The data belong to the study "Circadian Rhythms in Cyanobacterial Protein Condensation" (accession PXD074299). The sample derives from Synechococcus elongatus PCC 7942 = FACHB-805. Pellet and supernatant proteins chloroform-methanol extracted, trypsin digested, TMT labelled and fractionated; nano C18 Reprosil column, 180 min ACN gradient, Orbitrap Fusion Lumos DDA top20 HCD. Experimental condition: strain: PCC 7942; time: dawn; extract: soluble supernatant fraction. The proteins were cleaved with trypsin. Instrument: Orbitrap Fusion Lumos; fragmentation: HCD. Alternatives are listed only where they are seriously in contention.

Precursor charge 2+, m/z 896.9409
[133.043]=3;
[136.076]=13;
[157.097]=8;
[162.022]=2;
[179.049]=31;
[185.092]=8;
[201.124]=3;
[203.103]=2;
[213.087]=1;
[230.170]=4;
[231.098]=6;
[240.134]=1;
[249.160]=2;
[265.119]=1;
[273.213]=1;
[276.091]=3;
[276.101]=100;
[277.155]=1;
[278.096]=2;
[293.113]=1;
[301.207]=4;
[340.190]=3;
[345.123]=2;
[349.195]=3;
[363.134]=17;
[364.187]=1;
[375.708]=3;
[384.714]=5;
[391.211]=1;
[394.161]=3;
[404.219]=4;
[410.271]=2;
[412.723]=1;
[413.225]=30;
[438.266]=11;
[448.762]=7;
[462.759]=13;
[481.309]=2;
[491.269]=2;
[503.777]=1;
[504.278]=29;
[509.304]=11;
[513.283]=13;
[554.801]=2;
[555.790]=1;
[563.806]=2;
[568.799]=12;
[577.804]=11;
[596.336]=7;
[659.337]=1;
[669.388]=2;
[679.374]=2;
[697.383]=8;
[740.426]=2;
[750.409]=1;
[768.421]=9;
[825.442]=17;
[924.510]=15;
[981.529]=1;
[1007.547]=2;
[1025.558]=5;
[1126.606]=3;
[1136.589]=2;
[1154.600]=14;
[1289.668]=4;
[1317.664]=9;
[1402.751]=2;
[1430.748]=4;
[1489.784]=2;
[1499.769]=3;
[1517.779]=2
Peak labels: y1 at 179.049 | y2 at 276.101 | y3 at 363.134 | b1 at 301.207 | b2 at 438.266 | b3 at 509.304 | b4 at 596.336 | b5 at 697.383 | b6 at 768.421 | b7 at 825.442 | b7++ at 413.225 | b8 at 924.510 | b8++ at 462.759 | b9 at 1025.558 | b9++ at 513.283 | b10 at 1154.600 | b10++ at 577.804 | b11 at 1317.664 | b11++ at 659.337 | b12 at 1430.748 | b13 at 1517.779 | y3-H2O at 345.123 | b5-H2O at 679.374 | b6-H2O at 750.409 | b7-H2O++ at 404.219 | b9-H2O at 1007.547 | b9-H2O++ at 504.278 | b10-H2O at 1136.589 | b10-H2O++ at 568.799 | b13-H2O at 1499.769 | a1 at 273.213 | a2 at 410.271 | a3 at 481.309 | a5 at 669.388 | a6 at 740.426 | a10 at 1126.606 | a11 at 1289.668 | a12 at 1402.751 | a13 at 1489.784 | internal GV at 157.097 | internal SP at 185.092 | internal VT at 201.124 | internal TE-CO at 203.103 | internal TE-H2O at 213.087 | internal TE at 231.098 | internal YL-CO at 249.160 | internal EY-CO at 265.119 | internal YL at 277.155 | internal EY at 293.113 | internal YLS at 364.187 | internal TEY at 394.161 | immonium C(cam) at 133.043 | immonium Y at 136.076 | whole tag at 230.170
Best hit: [TMT6plex]-AHASTAGVTEYLSPC[Carbamidomethyl] (99%)
Formula: C74[13C]4H122N19[15N]O26S | Calculated monoisotopic mass: 1791.8664 Da | Matched intensity: 92% | Protein match: Phosphoglycerate kinase (pgk, Q31P73) | Position in protein: 156-170 | Precursor neutral mass: 1791.867 Da | Termini: one end was not made by the enzyme